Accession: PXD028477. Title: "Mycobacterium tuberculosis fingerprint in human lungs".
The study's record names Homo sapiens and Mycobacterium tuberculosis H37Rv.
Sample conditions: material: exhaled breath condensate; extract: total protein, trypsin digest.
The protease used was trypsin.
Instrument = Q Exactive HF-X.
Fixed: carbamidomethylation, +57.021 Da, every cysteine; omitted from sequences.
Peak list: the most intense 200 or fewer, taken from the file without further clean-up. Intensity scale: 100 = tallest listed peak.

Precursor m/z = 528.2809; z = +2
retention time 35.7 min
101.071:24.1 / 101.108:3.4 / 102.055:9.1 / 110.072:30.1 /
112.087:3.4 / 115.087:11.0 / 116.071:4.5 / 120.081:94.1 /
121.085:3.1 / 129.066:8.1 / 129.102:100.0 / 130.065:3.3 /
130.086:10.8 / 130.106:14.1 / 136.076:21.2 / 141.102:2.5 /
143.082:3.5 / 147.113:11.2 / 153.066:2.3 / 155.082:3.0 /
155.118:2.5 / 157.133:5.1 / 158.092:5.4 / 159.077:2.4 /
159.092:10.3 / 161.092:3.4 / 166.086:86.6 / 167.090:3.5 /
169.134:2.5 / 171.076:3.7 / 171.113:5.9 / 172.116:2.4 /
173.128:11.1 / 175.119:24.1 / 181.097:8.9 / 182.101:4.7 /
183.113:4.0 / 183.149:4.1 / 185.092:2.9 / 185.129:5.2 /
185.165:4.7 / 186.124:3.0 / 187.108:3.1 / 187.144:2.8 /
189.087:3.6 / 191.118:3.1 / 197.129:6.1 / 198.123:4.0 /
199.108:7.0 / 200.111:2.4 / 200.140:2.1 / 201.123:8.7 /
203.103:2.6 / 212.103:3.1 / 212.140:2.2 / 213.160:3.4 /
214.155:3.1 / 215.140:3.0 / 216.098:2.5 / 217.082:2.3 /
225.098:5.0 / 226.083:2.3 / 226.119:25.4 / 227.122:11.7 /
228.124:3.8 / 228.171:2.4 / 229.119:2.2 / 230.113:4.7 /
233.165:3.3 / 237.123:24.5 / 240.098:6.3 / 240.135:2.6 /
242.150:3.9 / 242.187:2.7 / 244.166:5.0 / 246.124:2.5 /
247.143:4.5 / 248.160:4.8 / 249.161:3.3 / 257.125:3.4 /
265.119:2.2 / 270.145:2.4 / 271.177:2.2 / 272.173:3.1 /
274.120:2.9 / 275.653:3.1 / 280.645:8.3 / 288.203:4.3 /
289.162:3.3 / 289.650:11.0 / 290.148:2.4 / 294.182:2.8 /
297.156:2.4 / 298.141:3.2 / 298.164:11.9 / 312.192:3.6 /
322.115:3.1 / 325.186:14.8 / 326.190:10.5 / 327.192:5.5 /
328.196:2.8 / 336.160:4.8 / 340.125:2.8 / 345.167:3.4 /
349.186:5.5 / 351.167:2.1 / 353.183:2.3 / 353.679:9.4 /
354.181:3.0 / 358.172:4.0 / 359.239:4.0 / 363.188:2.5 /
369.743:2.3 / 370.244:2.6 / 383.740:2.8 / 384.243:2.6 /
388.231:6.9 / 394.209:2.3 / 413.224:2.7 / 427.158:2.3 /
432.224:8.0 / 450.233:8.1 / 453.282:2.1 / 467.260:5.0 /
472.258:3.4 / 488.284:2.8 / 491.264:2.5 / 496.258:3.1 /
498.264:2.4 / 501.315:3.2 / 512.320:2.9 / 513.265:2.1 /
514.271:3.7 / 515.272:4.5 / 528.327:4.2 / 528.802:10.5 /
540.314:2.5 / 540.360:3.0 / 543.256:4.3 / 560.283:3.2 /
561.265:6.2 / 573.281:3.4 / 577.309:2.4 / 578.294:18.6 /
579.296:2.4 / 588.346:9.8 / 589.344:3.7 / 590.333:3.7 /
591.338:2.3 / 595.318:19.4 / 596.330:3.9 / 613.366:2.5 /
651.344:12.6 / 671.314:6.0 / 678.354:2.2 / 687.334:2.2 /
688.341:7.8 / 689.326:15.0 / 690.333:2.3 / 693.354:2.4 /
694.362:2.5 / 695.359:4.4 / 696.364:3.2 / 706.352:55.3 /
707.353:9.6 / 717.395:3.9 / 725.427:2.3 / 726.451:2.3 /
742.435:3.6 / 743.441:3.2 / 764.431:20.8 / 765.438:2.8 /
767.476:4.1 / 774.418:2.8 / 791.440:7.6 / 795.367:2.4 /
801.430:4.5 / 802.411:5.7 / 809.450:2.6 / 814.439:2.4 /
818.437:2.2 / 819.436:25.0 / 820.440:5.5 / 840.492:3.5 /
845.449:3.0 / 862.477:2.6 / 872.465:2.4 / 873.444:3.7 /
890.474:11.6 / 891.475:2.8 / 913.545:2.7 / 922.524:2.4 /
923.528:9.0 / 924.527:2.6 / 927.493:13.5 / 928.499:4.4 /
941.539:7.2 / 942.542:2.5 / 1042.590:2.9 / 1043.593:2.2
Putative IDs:
1. KGYTQQLAF - confident
Elemental formula: C49H74N12O14; Precursor error: +2.4 ppm; Explained intensity: 39%; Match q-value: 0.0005; Peptide ends: one end was not made by the enzyme; Stretches of unproven order: K1-G2
Ion assignments:
mz,ion
101.071,imm Q
101.108,a1+
120.081,imm F
121.085,imm F M+1
136.076,imm Y
157.133,int(LA-CO)
166.086,y1+
167.090,y1+ M+1
185.129,int(LA)
186.124,b2+
212.103,int(TQ-H2O)
214.155,int(QL-CO)
230.113,int(TQ)
237.123,y2+
242.150,int(QL)
257.125,int(QQ)
265.119,int(YT)
280.645,b5-H2O++
289.650,b5++
345.167,b6-NH3++
349.186,b3+
353.679,b6++
354.181,b6++ M+1
358.172,int(TQQ)
432.224,b4-H2O+
450.233,b4+
560.283,b5-H2O+
561.265,b5-NH3+
578.294,b5+
579.296,b5+ M+1
678.354,a6+
688.341,b6-H2O+
689.326,b6-NH3+
690.333,b6-NH3+ M+1
706.352,b6+
707.353,b6+ M+1
791.440,a7+
801.430,b7-H2O+
802.411,b7-NH3+
819.436,b7+
820.440,b7+ M+1
862.477,a8+
872.465,b8-H2O+
873.444,b8-NH3+
890.474,b8+
891.475,b8+ M+1